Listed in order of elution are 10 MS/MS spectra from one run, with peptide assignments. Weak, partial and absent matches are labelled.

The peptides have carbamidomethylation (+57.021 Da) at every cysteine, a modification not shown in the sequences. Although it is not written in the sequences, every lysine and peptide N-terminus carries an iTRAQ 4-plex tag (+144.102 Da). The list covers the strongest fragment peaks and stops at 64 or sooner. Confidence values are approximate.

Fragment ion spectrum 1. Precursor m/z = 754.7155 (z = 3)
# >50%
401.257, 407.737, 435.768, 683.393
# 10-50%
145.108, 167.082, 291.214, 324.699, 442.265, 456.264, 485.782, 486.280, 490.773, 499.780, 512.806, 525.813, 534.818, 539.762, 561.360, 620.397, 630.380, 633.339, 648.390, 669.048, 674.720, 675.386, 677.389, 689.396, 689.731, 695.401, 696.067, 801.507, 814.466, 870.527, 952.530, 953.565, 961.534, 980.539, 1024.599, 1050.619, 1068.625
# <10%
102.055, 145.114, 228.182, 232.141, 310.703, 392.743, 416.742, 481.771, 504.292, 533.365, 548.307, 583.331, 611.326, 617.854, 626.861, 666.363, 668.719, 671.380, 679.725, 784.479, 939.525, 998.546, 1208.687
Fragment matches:
291.214 y1 +K
801.507 y6
401.257 y6^2+
232.141 b1 +S
561.360 b3 +GK
648.390 b4 +S
324.699 b4^2+
784.479 y6-NH3
392.743 y6-NH3^2+
870.527 y7-H3PO4
435.768 y7-H3PO4^2+
1068.625 y9-H3PO4
534.818 y9-H3PO4^2+
626.861 y11-H3PO4^2+
630.380 b4-H2O
814.466 b6-H3PO4
407.737 b6-H3PO4^2+
456.264 b7-H3PO4^2+
998.546 b8-H3PO4
499.780 b8-H3PO4^2+
539.762 b8-H2O^2+
548.307 b9-H3PO4^2+
533.365 a3
620.397 a4
145.108 intact tag
Candidate: SGKSPS(+79.97)PSPTS(+79.97)PGSLRK
Estimated confidence: confident, 98%
Other possibilities: none found
Formula: C82[13C]9H158N25[15N]3O34P2
Precursor error: +2.8 ppm
Share of listed intensity explained: 49%
Backbone bonds with an ion: 5 of 16
Protein: Serine/threonine-protein kinase DCLK1 (Dclk1, Q9JLM8)
Stretches of unproven order: G2-K3, P5-S11, P12-R16

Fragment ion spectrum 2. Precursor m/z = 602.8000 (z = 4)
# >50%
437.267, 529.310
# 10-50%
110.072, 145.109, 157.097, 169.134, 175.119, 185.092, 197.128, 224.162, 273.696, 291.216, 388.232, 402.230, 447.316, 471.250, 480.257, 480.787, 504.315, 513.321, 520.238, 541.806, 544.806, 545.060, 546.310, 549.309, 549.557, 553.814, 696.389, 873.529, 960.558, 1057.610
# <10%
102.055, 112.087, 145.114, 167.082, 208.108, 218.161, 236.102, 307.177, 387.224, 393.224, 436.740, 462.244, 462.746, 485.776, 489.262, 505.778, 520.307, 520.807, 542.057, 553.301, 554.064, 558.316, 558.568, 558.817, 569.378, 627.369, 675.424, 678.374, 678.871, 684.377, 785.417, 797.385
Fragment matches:
291.216 y1 +K
447.316 y2 +R
224.162 y2^2+
675.424 y4 +LD
873.529 y6 +PT
437.267 y6^2+
960.558 y7 +S
480.787 y7^2+
1057.610 y8 +P
529.310 y8^2+
627.369 y10^2+ +PV
520.307 y8-H2O^2+
402.230 b5-H3PO4^2+
218.161 a1
102.055 imm. E
112.087 imm. R-NH3
145.109 intact tag
520.807 y8-H2O^2+ isotope
Candidate: TS(+79.97)SKESS(+79.97)PVPSPTLDRK
Estimated confidence: doubtful, 25%
Other possibilities: T(+79.97)SSKESS(+79.97)PVPSPTLDRK (doubtful, 25%); TSS(+79.97)KESS(+79.97)PVPSPTLDRK (doubtful, 20%); TSSKES(+79.97)S(+79.97)PVPSPTLDRK (doubtful, 5%); something unlisted (doubtful, 25%)
The fragments leave the site open.

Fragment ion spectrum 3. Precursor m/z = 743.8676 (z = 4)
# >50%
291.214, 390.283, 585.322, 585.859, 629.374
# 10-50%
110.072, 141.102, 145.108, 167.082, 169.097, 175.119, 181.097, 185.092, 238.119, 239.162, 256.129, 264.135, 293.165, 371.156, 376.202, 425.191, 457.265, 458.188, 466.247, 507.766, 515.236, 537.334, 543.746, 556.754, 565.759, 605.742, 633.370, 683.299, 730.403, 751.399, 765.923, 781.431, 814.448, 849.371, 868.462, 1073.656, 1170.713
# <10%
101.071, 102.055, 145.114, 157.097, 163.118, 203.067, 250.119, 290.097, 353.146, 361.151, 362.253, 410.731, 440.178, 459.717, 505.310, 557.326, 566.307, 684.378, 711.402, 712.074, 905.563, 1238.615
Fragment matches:
291.214 y1 +K
390.283 y2 +V
505.310 y3 +D
633.370 y4 +Q
905.563 y5 +K
1073.656 y7 +PA
537.334 y7^2+
1170.713 y8 +P
585.859 y8^2+
629.374 y9^2+ +S
730.403 y11^2+ +SD
765.923 y12^2+ +A
814.448 y13^2+ +P
683.299 b4
457.265 b3-H3PO4
585.322 b4-H3PO4
293.165 b4-H3PO4^2+
849.371 b6-H3PO4
425.191 b6-H3PO4^2+
141.102 internal PA-CO
157.097 internal SP-CO
167.082 internal SP-H2O
169.097 internal PA
185.092 internal SP
203.067 internal SD
238.119 internal PAS-H2O
256.129 internal PAS
290.097 internal SDS
371.156 internal PASD
458.188 internal PASDS
684.378 internal PAKQD
781.431 internal PPAKQD
101.071 imm. Q
145.108 intact tag
Candidate: RSS(+79.97)QPS(+79.97)PTTVPASDSPPAKQDVK
Estimated confidence: tentative, 55%
Other possibilities: RS(+79.97)SQPS(+79.97)PTTVPASDSPPAKQDVK (tentative, 40%)
The fragments leave the site open.
Protein: MAP7 domain-containing protein 1 (Map7d1, A2AJI0)

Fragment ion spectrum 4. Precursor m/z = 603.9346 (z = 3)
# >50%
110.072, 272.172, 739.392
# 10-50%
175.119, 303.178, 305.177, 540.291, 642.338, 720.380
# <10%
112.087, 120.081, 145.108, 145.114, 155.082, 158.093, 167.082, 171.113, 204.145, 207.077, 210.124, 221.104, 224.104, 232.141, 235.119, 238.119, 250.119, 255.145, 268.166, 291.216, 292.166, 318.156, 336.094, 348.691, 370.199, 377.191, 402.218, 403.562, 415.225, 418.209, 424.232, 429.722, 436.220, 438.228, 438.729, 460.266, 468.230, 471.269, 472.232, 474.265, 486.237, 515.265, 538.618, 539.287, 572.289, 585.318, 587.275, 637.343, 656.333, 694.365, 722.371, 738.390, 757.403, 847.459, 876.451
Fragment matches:
175.119 y1 +R
272.172 y2 +P
232.141 b1 +S
303.178 b2 +A
471.269 b4 +PA
158.093 y1-NH3
255.145 y2-NH3
472.232 y4-H3PO4
585.318 y5-H3PO4
642.338 y6-H3PO4
739.392 y7-H3PO4
370.199 y7-H3PO4^2+
876.451 y8-H3PO4
438.729 y8-H3PO4^2+
540.291 b5-H3PO4
637.343 b6-H3PO4
738.390 b7-H3PO4
438.228 b8-H3PO4^2+
515.265 b10-H3PO4^2+
204.145 a1
155.082 internal PG
171.113 internal GL
235.119 internal HP
268.166 internal PGL
336.094 internal PAS(+79.97)
110.072 imm. H
112.087 imm. R-NH3
145.108 intact tag
Candidate: SAPAS(+79.97)PTHPGLMS(+79.97)PR
Estimated confidence: fairly confident, 95%
Other possibilities: none found
Formula: C68[13C]3H118N21[15N]O27P2S
Precursor error: +0.9 ppm
Share of listed intensity explained: 73%
Backbone bonds with an ion: 5 of 14
Protein: Forkhead box protein K1 (Foxk1, P42128)
Stretches of unproven order: P3-A4, S5-S13

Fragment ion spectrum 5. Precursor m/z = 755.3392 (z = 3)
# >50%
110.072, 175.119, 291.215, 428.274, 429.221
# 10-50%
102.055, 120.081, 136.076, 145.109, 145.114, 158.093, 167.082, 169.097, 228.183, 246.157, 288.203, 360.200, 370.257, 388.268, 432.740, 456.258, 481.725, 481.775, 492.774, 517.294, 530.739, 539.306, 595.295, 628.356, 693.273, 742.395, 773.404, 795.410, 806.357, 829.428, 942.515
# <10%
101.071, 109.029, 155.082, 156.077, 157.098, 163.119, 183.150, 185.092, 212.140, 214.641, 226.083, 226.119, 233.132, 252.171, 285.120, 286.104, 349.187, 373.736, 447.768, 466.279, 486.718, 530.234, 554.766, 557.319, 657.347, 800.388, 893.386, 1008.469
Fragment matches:
291.215 y1 +K
428.274 y2 +H
214.641 y2^2+
557.319 y3 +E
628.356 y4 +A
742.395 y5 +N
829.428 y6 +S
942.515 y7 +L
246.157 b1 +T
360.200 b2 +N
539.306 y3-H2O
429.221 b3-H3PO4
693.273 b5-H3PO4
806.357 b6-H3PO4
893.386 b7-H3PO4
157.098 internal SP-CO
167.082 internal SP-H2O
185.092 internal SP
102.055 imm. E
110.072 imm. H
145.109 intact tag
Candidate: TNS(+79.97)PS(+79.97)ISPSM(+15.99)LSNAEHK
Estimated confidence: leaning, 75%
Other possibilities: TNS(+79.97)PSIS(+79.97)PSM(+15.99)LSNAEHK (doubtful, 25%)
The fragments leave the site open.
Protein: Ataxin-2 (Atxn2, O70305)

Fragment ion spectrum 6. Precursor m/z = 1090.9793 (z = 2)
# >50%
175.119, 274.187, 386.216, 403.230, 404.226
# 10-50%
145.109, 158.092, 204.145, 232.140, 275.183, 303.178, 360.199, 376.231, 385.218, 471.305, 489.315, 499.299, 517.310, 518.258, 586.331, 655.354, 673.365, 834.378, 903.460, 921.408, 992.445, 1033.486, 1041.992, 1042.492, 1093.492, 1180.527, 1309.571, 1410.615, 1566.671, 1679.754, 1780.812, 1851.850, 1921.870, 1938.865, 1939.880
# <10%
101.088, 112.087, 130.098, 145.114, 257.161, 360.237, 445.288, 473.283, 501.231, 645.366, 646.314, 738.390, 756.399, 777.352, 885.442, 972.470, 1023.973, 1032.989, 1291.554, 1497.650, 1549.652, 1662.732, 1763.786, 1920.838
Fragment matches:
175.119 y1 +R
274.187 y2 +V
403.230 y3 +E
518.258 y4 +D
646.314 y5 +Q
777.352 y6 +M
834.378 y7 +G
921.408 y8 +S
992.445 y9 +A
1093.492 y10 +T
1180.527 y11 +S
1309.571 y12 +E
1410.615 y13 +T
1497.650 y14 +S
232.140 b1 +S
303.178 b2 +A
404.226 b3 +T
517.310 b4 +L
158.092 y1-NH3
257.161 y2-NH3
385.218 y3-H2O
501.231 y4-NH3
1291.554 y12-H2O
1566.671 y15-H3PO4
1679.754 y16-H3PO4
1780.812 y17-H3PO4
1851.850 y18-H3PO4
386.216 b3-H2O
499.299 b4-H2O
586.331 b5-H3PO4
673.365 b6-H3PO4
903.460 b8-H3PO4
204.145 a1
275.183 a2
376.231 a3
489.315 a4
1041.992 parent-H3PO4^2+
112.087 imm. R-NH3
145.109 intact tag
1042.492 parent-H3PO4^2+ isotope
Candidate: SATLS(+79.97)STESTASGMQDEVR
Estimated confidence: fairly confident, 90%
Other possibilities: SATLSS(+79.97)TESTASGMQDEVR (doubtful, 5%)
The fragments leave the site open.
Formula: C80[13C]3H142N24[15N]O39PS
Precursor error: +0.7 ppm
Share of listed intensity explained: 81%
Backbone bonds with an ion: 18 of 18
Protein: A-kinase anchor protein 12 (Akap12, Q9WTQ5)
Stretches of unproven order: none

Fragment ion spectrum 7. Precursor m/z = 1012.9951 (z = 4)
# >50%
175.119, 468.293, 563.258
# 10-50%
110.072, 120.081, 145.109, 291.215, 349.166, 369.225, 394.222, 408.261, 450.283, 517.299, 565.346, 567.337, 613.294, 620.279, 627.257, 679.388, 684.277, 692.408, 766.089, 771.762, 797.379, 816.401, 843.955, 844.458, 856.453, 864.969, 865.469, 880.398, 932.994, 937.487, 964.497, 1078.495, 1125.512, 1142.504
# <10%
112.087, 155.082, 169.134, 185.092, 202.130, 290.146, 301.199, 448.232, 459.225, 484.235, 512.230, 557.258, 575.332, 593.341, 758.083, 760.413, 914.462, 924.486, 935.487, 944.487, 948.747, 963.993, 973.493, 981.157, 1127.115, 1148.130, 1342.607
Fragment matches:
175.119 y1 +R
468.293 y4 +PPV
679.388 y6 +PN
517.299 y9^2+ +PTR
202.130 b1 +G
349.166 b2 +M(+15.99)
512.230 b3 +Y
627.257 b4 +D
684.277 b5 +G
880.398 b7 +PV
1142.504 b9 +FD
964.497 b15^2+
450.283 y4-H2O
864.969 y17-H3PO4^2+
448.232 b3-CH4SO
563.258 b4-CH4SO
620.279 b5-CH4SO
816.401 b7-CH4SO
1078.495 b9-CH4SO
484.235 a3
459.225 internal PVFD
112.087 imm. R-NH3
120.081 imm. F
145.109 intact tag
865.469 y17-H3PO4^2+ isotope
Candidate: GM(+15.99)YDGPVFDLTTTPKGGT(+79.97)PAGSTRGS(+79.97)PTRPNPPVR
Estimated confidence: doubtful, 30%
Other possibilities: GM(+15.99)YDGPVFDLTTT(+79.97)PKGGTPAGSTRGS(+79.97)PTRPNPPVR (doubtful, 15%); GM(+15.99)YDGPVFDLTTTPKGGT(+79.97)PAGS(+79.97)TRGSPTRPNPPVR (doubtful, 10%); GM(+15.99)YDGPVFDLT(+79.97)TTPKGGTPAGSTRGS(+79.97)PTRPNPPVR (doubtful, 5%); something unlisted (tentative, 40%)
The fragments leave the site open.

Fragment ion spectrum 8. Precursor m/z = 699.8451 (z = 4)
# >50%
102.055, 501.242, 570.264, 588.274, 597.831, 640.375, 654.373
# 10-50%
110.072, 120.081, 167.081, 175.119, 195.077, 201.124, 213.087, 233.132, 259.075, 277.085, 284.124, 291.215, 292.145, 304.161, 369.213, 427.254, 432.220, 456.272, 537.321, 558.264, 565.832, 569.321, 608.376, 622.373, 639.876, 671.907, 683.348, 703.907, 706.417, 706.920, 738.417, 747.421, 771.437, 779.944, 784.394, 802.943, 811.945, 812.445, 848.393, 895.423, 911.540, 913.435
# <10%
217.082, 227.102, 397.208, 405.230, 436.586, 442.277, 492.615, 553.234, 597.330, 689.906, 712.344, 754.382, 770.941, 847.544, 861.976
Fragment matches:
175.119 y1 +R
304.161 y2 +E
432.220 y3 +Q
292.145 b1 +M(+15.99)
405.230 b2 +L
911.540 b5 +PKH
456.272 b5^2+
569.321 b7^2+ +PE
597.831 b8^2+ +G
654.373 b9^2+ +I
436.586 b9^3+
703.907 b10^2+ +V
747.421 b11^2+ +S
811.945 b12^2+ +E
501.242 y4-H3PO4
588.274 y5-H3PO4
848.393 y7-H3PO4
847.544 b5-CH4SO
738.417 b11-H2O^2+
802.943 b12-H2O^2+
201.124 internal LS
217.082 internal SE
227.102 internal PE
259.075 internal EM(+15.99)-H2O
277.085 internal EM(+15.99)
284.124 internal PEG
397.208 internal PEGI
102.055 imm. E
110.072 imm. H
812.445 b12^2+ isotope
Candidate: M(+15.99)LPKHPEGIVSEVEM(+15.99)LSS(+79.97)QER
Estimated confidence: fairly confident, 95%
Other possibilities: M(+15.99)LPKHPEGIVSEVEM(+15.99)LS(+79.97)SQER (doubtful, 5%)
The fragments leave the site open.
Formula: C110[13C]6H195N30[15N]2O41PS2
Precursor error: +1.2 ppm
Share of listed intensity explained: 58%
Backbone bonds with an ion: 12 of 20
Protein: A-kinase anchor protein 12 (Akap12, Q9WTQ5)
Stretches of unproven order: P3-H5, P6-E7, V13-S18

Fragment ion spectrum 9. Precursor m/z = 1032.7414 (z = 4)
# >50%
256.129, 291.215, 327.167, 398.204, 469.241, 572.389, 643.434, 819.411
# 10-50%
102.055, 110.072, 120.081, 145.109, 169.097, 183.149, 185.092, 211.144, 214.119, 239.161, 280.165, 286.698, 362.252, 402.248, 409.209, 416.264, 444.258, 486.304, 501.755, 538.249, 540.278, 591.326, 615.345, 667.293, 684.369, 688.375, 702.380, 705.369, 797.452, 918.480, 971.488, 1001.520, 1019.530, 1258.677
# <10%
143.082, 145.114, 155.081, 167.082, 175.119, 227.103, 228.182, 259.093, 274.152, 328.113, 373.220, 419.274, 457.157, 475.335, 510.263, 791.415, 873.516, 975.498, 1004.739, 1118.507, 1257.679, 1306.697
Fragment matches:
291.215 y1 +K
362.252 y2 +A
475.335 y3 +L
572.389 y4 +P
286.698 y4^2+
873.516 y7 +TEA
1257.679 y11
444.258 b3 +VAE
591.326 b4 +F
705.369 b5 +N
819.411 b6 +N
918.480 b7 +V
1019.530 b8 +T
1001.520 b8-H2O
416.264 a3
791.415 a6
167.082 internal PS-H2O
169.097 internal AP
183.149 internal PL-CO
185.092 internal PS
211.144 internal PL
214.119 internal NV
256.129 internal PSA
259.093 internal EE
102.055 imm. E
120.081 imm. F
145.109 intact tag
Candidate: VAEFNNVTPLS(+79.97)EEEVTSVKDM(+15.99)S(+79.97)PSAETEAPLAK
Estimated confidence: doubtful, 25%
Other possibilities: VAEFNNVTPLSEEEVTS(+79.97)VKDM(+15.99)S(+79.97)PSAETEAPLAK (doubtful, 25%); VAEFNNVTPLSEEEVT(+79.97)SVKDM(+15.99)S(+79.97)PSAETEAPLAK (doubtful, 15%); VAEFNNVTPLS(+79.97)EEEVTS(+79.97)VKDM(+15.99)SPSAETEAPLAK (doubtful, 5%); something unlisted (doubtful, 30%)
The fragments leave the site open.

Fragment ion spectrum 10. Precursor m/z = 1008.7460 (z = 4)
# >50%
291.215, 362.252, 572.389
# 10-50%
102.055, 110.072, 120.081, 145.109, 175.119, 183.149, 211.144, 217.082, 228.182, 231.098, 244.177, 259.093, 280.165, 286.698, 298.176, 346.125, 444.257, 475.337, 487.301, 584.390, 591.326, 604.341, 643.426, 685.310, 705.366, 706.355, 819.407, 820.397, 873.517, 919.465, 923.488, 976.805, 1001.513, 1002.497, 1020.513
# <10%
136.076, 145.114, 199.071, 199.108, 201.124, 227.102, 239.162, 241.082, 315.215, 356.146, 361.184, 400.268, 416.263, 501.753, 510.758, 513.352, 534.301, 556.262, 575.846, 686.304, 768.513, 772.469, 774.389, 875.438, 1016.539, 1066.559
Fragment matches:
291.215 y1 +K
362.252 y2 +A
475.337 y3 +L
572.389 y4 +P
286.698 y4^2+
643.426 y5 +A
772.469 y6 +E
873.517 y7 +T
244.177 b1 +V
315.215 b2 +A
444.257 b3 +E
591.326 b4 +F
705.366 b5 +N
819.407 b6 +N
1066.559 y18-H3PO4^2+
1001.513 b8-H2O
1002.497 b8-NH3
416.263 a3
183.149 internal PL-CO
199.071 internal SE-H2O
199.108 internal TP
201.124 internal VT
211.144 internal PL
217.082 internal SE
231.098 internal ET
241.082 internal EE-H2O
259.093 internal EE
280.165 internal VTP-H2O
298.176 internal VTP
346.125 internal SEE
487.301 internal VKD
556.262 internal PLSEE
102.055 imm. E
120.081 imm. F
145.109 intact tag
Candidate: VAEFNNVTPLSEEEVTSVKDMS(+79.97)PSAETEAPLAK
Estimated confidence: tentative, 40%
Other possibilities: VAEFNNVT(+79.97)PLSEEEVTSVKDMSPSAETEAPLAK (doubtful, 20%); VAEFNNVTPLSEEEVTS(+79.97)VKDMSPSAETEAPLAK (doubtful, 10%); VAEFNNVTPLSEEEVTSVKDMSPS(+79.97)AETEAPLAK (doubtful, 10%); something unlisted (doubtful, 20%)
The fragments leave the site open.

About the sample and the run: Sampled organism(s): Mus musculus. The study asks how type I interferon (IFN-α) changes protein phosphorylation in the brain. Primary mouse microglia and astrocytes were treated with IFN-α for 0, 5, 15 and 30 min, and cerebella of transgenic GIFN39 mice with brain-targeted IFN-α production were compared with wild-type mice. Conditions were multiplexed with isobaric labels, and peptides were split into phospho-enriched and non-phosphorylated populations with HILIC fractionation. The sample: material: primary astrocytes; extract: singly phosphorylated peptides; fraction: 2. Digestion: trypsin. MS/MS acquired on Q Exactive.